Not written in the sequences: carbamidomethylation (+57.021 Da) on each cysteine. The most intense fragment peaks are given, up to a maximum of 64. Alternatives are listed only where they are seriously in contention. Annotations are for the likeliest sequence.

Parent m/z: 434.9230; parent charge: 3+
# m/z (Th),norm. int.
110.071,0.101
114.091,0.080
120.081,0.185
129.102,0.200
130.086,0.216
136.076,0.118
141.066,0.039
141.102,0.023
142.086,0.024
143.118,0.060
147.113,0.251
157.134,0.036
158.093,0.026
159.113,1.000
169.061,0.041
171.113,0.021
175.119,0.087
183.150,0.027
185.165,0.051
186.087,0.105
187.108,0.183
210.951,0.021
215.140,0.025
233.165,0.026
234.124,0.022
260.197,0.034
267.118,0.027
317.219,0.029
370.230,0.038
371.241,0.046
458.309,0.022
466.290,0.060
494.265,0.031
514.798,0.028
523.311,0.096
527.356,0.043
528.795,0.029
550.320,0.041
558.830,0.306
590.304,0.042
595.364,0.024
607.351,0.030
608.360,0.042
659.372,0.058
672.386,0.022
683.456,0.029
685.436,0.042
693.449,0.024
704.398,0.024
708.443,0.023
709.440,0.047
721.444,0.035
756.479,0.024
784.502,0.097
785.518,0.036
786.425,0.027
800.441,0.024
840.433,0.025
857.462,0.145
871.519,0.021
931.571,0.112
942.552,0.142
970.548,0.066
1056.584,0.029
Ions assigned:
  120.08 F immonium
  129.10 y1-18
  130.09 y1-17
  143.12 VA-28 internal
  147.11 y1
  158.09 AN-28 internal
  159.11 y3^2
  171.11 VA internal
  186.09 AN internal
  187.11 b2
  260.20 y2
  317.22 y3
  466.29 y8^2
  514.80 y9-17^2
  523.31 y9^2
  527.36 y5
  550.32 y10-17^2
  558.83 y10^2
  608.36 y11^2
  683.46 y6
  784.50 y7
  931.57 y8
Top candidate: SVANFTRPLGIK
How sure: 0.99
Molecular formula: C59H99N17O16; Calculated monoisotopic mass: 1301.7456 Da; Precursor mass error: +1.2 ppm; Cleavages seen: 10 of 11; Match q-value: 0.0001; Taxon: Dehalobacter restrictus

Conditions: Sample source (organism): Dehalobacter restrictus. Protease used: trypsin. The fragmentation method was HCD, and the measurements were made on Orbitrap Exploris 480.